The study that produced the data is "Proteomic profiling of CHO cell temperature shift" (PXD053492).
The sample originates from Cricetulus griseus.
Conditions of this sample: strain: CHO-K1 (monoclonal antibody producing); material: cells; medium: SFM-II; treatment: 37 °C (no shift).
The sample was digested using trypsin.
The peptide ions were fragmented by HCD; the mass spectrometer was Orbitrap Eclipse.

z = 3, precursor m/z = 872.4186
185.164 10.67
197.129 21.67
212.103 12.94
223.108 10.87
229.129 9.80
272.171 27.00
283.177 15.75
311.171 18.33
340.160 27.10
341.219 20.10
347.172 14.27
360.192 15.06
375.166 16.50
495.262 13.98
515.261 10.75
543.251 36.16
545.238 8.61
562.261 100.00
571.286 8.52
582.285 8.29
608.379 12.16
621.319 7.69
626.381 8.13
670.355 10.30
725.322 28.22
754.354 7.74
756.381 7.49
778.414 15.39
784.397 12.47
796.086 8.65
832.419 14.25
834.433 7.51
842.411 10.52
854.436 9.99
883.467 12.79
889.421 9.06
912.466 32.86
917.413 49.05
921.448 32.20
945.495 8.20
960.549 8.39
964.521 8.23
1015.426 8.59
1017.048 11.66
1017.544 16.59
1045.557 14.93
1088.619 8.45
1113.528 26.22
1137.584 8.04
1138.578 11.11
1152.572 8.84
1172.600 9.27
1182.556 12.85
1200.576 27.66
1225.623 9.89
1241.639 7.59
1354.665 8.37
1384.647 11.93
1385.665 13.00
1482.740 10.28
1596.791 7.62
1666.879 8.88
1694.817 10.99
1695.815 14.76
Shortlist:
- SHEFALVVVNDDSAWLSGLTSDPR (about even, 60%)
Ion assignments: 272.17 = y(2), 832.42 = y(8), 945.50 = y(9), 784.40 = b(7), 883.47 = b(8), 670.36 = y(6)-18, 964.52 = b(9)-18